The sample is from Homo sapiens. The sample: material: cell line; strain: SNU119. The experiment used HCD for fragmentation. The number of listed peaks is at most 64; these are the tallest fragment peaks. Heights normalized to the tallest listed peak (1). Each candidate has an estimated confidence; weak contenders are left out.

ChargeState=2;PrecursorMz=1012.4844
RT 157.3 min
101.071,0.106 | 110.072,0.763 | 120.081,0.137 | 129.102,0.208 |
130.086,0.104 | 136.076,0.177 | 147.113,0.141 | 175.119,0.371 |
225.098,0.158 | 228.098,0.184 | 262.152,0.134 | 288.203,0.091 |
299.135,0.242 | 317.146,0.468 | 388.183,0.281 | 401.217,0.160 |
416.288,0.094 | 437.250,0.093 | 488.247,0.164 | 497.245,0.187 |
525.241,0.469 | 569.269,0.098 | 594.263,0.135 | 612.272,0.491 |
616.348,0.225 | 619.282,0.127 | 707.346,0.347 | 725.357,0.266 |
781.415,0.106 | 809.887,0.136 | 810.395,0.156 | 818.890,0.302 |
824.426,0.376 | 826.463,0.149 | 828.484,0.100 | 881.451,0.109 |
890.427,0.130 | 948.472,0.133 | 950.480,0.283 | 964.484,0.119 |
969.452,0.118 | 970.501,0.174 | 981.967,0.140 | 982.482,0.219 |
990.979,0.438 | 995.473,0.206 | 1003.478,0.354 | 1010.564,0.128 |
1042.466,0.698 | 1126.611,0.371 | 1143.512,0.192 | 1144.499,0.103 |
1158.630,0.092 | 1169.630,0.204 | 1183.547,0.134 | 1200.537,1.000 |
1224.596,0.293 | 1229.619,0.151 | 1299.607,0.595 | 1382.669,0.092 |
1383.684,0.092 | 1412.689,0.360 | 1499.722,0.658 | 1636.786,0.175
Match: [Carbamyl]-TTAAHSLVGTPYYMSPER
Confidence: 99%
Modified residues: carbamylation on the N-terminus; Monoisotopic mass: 2022.9469 Da; Precursor mass error: +3.6 ppm; Bond coverage: 12 of 17; Neutral mass: 2022.954 Da
Peaks accounted for: 175.119 -> y1, 401.217 -> y3, 488.247 -> y4, 619.282 -> y5, 1042.466 -> y8, 1143.512 -> y9, 1200.537 -> y10, 1299.607 -> y11, 1412.689 -> y12, 1499.722 -> y13, 1636.786 -> y14, 818.890 -> y14 2+, 317.146 -> b3, 388.183 -> b4, 525.241 -> b5, 612.272 -> b6, 725.357 -> b7, 824.426 -> b8, 881.451 -> b9, 809.887 -> y14-H2O 2+, 228.098 -> b2-H2O, 299.135 -> b3-H2O, 594.263 -> b6-H2O, 707.346 -> b7-H2O, 964.484 -> b10-H2O, 1224.596 -> b12-H2O, 497.245 -> a5, 1003.478 -> parent-H2O 2+, 225.098 -> internal HS, 437.250 -> internal HSLV, 110.072 -> imm H, 136.076 -> imm Y, 810.395 -> y14-H2O 2+ iso1